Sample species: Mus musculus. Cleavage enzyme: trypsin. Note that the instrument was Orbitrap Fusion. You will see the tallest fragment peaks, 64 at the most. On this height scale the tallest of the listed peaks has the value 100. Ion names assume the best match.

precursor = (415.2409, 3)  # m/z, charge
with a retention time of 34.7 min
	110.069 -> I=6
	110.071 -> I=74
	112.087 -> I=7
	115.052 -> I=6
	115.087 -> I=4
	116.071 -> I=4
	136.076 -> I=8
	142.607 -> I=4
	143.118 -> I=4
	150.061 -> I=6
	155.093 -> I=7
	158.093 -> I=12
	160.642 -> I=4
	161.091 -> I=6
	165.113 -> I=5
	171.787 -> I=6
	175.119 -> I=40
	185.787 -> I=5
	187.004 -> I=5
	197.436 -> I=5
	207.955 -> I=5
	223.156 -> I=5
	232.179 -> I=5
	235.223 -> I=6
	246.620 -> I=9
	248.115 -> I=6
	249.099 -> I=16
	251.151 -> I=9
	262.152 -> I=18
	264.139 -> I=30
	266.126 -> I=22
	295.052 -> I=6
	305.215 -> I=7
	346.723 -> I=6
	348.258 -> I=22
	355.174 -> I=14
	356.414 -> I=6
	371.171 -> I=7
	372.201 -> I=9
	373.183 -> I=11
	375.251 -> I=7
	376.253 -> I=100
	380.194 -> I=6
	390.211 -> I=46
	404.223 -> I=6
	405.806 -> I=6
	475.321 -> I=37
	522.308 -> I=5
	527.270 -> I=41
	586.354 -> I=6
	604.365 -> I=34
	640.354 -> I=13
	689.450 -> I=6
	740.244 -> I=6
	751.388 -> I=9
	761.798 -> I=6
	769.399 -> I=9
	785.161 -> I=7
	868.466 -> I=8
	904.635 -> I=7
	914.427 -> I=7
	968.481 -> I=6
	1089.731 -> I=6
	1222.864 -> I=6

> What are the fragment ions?
175.12: y(1)
262.15: y(2)
390.21: y(3)
527.27: y(4)
264.14: y(4)^2
640.35: y(5)
769.40: y(6)
868.47: y(7)
376.25: b(1)
475.32: b(2)
604.37: b(3)
158.09: y(1)-17
372.20: y(3)-18
373.18: y(3)-17
751.39: y(6)-18
586.35: b(3)-18
348.26: a(1)
223.16: internal LH-28
251.15: internal LH
266.13: internal HQ
380.19: internal ELH
110.07: Imm-H
112.09: Imm-R-17
305.22: intact tag

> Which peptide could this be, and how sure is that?
(tmtpro)-AVELHQSR
Probability correct: 99%